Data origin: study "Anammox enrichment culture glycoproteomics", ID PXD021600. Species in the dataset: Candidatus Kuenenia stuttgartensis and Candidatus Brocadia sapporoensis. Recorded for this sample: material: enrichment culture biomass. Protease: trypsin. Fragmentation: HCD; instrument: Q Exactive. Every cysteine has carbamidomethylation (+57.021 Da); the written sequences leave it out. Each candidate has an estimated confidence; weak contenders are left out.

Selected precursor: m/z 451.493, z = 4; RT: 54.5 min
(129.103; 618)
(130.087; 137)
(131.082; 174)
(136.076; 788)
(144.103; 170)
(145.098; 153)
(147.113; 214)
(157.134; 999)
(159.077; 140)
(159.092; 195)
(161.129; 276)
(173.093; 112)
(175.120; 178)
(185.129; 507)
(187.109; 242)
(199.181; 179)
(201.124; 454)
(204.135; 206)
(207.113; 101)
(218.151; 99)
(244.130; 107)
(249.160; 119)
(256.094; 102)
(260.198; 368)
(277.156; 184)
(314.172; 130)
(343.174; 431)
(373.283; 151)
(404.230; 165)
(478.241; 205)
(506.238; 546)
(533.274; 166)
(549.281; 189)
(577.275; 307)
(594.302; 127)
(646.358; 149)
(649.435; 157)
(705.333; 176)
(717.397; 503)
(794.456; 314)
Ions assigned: [(147.113, "y1"), (204.135, "y2"), (794.456, "y8"), (159.077, "b2"), (129.103, "y1-H2O"), (130.087, "y1-NH3"), (187.109, "y2-NH3"), (256.094, "b3-H2O"), (131.082, "a2")]
Possible identities: {"ASDLTAALEHPGHVSIGK": "60%"}